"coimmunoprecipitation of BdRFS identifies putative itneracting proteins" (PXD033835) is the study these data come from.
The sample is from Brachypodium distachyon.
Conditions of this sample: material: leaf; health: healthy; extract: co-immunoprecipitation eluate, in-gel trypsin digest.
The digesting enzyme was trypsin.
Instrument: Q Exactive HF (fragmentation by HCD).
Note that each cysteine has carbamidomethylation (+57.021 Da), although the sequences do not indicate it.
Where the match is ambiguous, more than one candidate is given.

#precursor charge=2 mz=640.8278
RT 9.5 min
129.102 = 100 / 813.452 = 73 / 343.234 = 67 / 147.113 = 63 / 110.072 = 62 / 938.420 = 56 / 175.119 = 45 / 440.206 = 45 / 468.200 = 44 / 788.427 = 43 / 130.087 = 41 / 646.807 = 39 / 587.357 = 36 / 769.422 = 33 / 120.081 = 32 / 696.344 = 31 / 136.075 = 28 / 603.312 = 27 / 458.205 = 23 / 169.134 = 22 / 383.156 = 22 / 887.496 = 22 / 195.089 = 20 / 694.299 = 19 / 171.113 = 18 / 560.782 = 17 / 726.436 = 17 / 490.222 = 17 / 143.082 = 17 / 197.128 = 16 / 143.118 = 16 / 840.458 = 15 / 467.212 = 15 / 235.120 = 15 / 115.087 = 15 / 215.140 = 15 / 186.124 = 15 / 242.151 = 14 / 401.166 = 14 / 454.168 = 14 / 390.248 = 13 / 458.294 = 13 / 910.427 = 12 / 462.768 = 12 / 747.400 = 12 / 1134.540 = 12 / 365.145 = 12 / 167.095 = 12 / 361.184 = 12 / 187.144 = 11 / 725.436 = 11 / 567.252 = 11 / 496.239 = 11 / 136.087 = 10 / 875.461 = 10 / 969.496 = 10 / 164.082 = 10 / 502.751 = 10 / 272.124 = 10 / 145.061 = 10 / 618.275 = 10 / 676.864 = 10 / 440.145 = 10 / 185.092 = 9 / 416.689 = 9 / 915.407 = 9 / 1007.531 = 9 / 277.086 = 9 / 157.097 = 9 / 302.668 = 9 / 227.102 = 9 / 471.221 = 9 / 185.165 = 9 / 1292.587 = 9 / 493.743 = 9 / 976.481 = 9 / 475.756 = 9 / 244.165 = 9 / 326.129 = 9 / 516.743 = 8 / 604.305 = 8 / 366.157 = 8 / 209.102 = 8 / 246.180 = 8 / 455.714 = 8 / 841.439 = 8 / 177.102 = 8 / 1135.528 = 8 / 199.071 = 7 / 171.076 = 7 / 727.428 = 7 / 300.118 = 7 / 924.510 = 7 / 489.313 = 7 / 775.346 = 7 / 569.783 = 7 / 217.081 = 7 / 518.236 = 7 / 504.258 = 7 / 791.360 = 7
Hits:
- AAMGHPEPFPVK 99%
Modified residues: none; Formula: C59H89N15O15S; Calculated monoisotopic mass: 1279.6383 Da; Precursor error: +2.1 ppm; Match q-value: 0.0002; Measured neutral mass: 1279.641 Da; Stretches of unproven order: P6-E7, P8-F9
Fragment ions: 129.102: y1-H2O, 813.452: y7, 343.234: y3, 147.113: y1, 110.072: imm. H, 938.420: b9, 440.206: a5, 468.200: b5, 130.087: y1-NH3, 587.357: y5, 120.081: imm. F, 694.299: b7, 560.782: y10-H2O(2+), 143.082: b2, 115.087: a2, 910.427: a9, 1134.540: b11, 1007.531: y9, 471.221: int. PEPF, 475.756: y8(2+), 326.129: int. MGH, 246.180: y2, 569.783: y10(2+), 518.236: b10(2+)
Probable second peptide in the scan: AVAAEAPTPVAER (2+), giving 171.113: b2, 175.119: y1, 242.151: b3, 769.422: y7, 840.458: y8, 969.496: y9